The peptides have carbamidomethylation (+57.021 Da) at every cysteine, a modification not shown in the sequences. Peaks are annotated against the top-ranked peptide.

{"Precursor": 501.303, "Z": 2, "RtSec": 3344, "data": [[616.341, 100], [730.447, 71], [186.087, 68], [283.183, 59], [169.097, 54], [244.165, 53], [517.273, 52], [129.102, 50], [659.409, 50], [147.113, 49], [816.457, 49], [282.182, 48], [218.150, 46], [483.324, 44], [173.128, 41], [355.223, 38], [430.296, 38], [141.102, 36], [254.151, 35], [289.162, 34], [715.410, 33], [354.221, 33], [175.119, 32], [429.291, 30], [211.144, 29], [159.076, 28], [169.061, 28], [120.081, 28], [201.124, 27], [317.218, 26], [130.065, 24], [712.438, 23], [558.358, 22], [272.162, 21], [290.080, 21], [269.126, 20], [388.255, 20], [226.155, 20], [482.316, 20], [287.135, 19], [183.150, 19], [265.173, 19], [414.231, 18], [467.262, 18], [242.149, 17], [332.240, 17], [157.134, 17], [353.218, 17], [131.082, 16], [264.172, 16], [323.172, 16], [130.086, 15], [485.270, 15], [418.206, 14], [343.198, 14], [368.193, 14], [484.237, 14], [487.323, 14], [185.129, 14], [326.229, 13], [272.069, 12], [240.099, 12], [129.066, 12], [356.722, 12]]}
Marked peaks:
- y1-H2O, 129.102
- y1-NH3, 130.086
- a2, 131.082
- y1, 147.113
- b2, 159.076
- int. AVA, 242.149
- y5++, 244.165
- b3-H2O, 254.151
- b3, 272.162
- y3, 317.218
- b4, 343.198
- y8-H2O++, 356.722
- y4, 388.255
- y5, 487.323
- y6, 558.358
- y7, 659.409
- y8-H2O, 712.438
- y8, 730.447
Sequence: ASIATAVAAVK
How sure: 98%
PTMs: none
Calculated mass: 1000.5917 Da
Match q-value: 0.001
From protein: RegA, response regulator containing a Fis-type DNA-binding domain (regA, Q1LS55)
Observed mass: 1000.591 Da
Peptide ends: one end was not made by the enzyme

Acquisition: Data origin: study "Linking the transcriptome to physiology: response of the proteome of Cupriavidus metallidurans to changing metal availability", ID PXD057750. Organism(s): Cupriavidus metallidurans CH34. Protein cleavage by trypsin. MS/MS on Orbitrap Exploris 480, fragmentation by HCD.